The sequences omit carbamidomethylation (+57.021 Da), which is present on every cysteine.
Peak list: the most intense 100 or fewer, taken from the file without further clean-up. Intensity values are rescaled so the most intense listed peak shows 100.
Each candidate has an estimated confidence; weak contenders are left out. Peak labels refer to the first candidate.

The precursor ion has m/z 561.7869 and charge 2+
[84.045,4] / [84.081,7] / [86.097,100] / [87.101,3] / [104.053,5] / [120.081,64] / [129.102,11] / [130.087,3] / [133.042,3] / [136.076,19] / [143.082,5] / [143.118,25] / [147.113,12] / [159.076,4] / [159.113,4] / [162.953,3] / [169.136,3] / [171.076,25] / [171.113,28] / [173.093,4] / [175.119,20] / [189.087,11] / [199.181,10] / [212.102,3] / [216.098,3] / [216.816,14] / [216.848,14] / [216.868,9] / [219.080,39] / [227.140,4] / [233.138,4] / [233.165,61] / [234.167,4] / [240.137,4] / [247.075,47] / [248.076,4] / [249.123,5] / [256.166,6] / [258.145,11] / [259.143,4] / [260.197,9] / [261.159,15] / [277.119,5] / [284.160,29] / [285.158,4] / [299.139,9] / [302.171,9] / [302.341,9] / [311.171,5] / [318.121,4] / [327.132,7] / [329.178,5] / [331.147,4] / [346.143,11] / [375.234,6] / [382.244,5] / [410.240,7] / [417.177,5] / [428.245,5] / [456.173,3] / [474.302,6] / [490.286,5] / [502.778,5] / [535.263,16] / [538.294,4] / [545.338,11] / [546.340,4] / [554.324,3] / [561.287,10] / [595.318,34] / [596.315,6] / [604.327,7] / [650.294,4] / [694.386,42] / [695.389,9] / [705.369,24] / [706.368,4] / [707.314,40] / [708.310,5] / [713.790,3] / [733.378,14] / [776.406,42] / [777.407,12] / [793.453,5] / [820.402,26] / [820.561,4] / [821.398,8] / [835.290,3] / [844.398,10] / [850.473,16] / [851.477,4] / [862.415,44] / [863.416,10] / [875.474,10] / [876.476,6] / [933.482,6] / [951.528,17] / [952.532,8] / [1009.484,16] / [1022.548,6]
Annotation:
imm(E-18): 84.045
imm(K-17): 84.081
imm(L/I): 86.097
imm(L/I) isotope: 87.101
imm(F): 120.081
y1-18: 129.102
y1-17: 130.087
y1: 147.113
a2: 233.165
a2 isotope: 234.167
y2: 260.197
b2: 261.159
y4: 490.286
y5: 604.327
y6: 733.378
y7-18: 844.398
y7: 862.415
y7 isotope: 863.416
y8: 1009.484
Shortlist:
1. LFEENTELK (confidence 99%)
PTMs: none | Molecular formula: C50H79N11O18 | Precursor error: -1.1 ppm | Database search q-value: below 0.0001 | Residues whose order the peaks leave open: T6-E7
Probably mixed in: DMVACAVVTR (2+, m/z 561.28): y1 175.119, b2 247.075, b3 346.143, y3 375.234, b4 417.177, y4 474.302, y5 545.338, y6 705.369, y7 776.406, y8 875.474

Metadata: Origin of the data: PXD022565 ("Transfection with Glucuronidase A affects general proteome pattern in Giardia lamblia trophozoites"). Organism of origin: Giardia duodenalis assemblage B. Sample details: strain: WBC6; material: trophozoites; genotype: wild type (untransfected); medium: modified TYI-S-33. The protein sample was treated with trypsin for digestion. Setup: Q Exactive HF, HCD.